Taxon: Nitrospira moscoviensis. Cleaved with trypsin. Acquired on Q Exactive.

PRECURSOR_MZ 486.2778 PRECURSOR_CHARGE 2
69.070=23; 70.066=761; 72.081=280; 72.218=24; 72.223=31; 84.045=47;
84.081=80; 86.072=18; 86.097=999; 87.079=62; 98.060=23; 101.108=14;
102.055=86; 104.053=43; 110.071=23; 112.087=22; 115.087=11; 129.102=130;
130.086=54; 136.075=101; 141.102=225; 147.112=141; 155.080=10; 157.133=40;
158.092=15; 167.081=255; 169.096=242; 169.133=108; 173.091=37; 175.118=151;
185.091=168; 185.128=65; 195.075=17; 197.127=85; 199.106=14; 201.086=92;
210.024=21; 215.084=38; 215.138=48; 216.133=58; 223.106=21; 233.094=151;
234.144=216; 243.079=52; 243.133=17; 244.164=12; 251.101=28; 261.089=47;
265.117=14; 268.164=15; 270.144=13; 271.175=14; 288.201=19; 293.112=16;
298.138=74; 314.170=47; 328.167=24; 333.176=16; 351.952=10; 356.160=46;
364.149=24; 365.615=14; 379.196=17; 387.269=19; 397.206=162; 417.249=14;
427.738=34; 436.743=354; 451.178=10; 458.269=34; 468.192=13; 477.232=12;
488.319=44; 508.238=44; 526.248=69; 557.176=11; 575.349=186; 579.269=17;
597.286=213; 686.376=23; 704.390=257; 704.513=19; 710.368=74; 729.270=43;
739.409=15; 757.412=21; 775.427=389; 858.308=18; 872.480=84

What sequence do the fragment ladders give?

Given a precursor m/z of 486.2778 and a charge of 2+, the neutral mass equals 970.541 Da.

In the y series, reading runs from the C-terminus and begins at water plus a proton (19.018):
y1 175.118: +156.100 = R
y2 288.201: +113.083 = L/I
y3 387.269: +99.068 = V
y4 488.319: +101.050 = T
y5 575.349: +87.030 = S
y6 704.390: +129.041 = E
y7 775.427: +71.037 = A
y8 872.480: +97.053 = P
MH+ - last y ion: 99.07 = V

The b-ion series, read from the N-terminus, with a start of 1.007 (one proton):
b2 197.127: +196.120 = possibly P + V
b3 268.164: +71.037 = A
b4 397.206: +129.042 = E

The matched peptide reads VPAESTVLR and has a calculated mass of 970.545 Da. These steps cannot tell L from I.

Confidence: 99%
Ion assignments:
175.118  y1+
288.201  y2+
387.269  y3+
488.319  y4+
575.349  y5+
704.390  y6+
775.427  y7+
872.480  y8+
436.743  y8++
197.127  b2+
268.164  b3+
397.206  b4+
158.092  y1-NH3+
271.175  y2-NH3+
686.376  y6-H2O+
757.412  y7-H2O+
427.738  y8-H2O++
379.196  b4-H2O+
169.133  a2+
141.102  internal PA-CO
169.096  internal PA
173.091  internal AE-CO
201.086  internal AE
298.138  internal PAE
70.066  imm(P)
72.081  imm(V)
84.045  imm(E-H2O)
86.097  imm(L/I)
102.055  imm(E)
112.087  imm(R-NH3)